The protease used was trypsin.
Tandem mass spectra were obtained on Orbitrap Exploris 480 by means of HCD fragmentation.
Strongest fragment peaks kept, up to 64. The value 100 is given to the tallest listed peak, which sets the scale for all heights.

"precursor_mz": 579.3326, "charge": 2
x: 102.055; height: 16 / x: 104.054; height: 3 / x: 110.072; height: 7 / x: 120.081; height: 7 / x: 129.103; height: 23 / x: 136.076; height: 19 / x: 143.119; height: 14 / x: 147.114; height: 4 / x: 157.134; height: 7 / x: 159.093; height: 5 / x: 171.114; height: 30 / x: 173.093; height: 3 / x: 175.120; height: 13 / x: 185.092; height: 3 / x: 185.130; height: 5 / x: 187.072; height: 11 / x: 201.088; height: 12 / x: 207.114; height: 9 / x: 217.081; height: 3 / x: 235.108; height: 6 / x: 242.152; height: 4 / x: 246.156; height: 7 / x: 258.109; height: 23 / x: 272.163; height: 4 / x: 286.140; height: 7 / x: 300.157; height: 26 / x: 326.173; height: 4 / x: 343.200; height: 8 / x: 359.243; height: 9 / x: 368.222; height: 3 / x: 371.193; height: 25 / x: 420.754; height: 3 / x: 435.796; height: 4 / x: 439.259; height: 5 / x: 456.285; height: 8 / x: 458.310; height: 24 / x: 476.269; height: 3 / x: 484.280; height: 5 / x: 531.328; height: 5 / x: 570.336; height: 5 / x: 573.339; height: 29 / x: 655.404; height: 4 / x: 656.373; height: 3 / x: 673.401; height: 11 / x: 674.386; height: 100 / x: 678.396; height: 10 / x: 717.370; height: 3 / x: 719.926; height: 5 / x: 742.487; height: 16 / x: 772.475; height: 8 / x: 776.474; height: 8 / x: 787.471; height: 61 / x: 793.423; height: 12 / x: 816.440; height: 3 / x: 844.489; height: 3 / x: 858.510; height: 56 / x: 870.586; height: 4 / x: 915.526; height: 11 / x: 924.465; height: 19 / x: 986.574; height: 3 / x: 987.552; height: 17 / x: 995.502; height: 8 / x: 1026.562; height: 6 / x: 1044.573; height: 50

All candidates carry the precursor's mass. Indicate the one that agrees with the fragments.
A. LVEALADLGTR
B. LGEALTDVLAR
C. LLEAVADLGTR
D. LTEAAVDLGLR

Result: B, LGEALTDVLAR. Series b and y, matched ions: 2 for A, 14 for B, 2 for C and 4 for D.

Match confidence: confident, 99%
Peak annotations:
y1 175.120
y2 246.156
y3 359.243
y4 458.310
y5 573.339
y6 674.386
y7 787.471
y8 858.510
y9 987.552
y10 1044.573
b2 171.114
b3 300.157
b4 371.193
b5 484.280
y6-H2O 656.373
y8-H2O++ 420.754
y10-H2O 1026.562
a2 143.119
a3 272.163
a4 343.200
a5 456.285
int AL-CO 157.134
int EA-CO 173.093
int AL 185.130
int GE 187.072
int EA 201.088
int TD 217.081
int GEA 258.109
immonium E 102.055
Apparently also in the isolation window: YAMDFTLAAR, 2+, precursor 579.79. Ions: b2 235.108, y5 531.328, y6 678.396, y7 793.423, y8 924.465, y9 995.502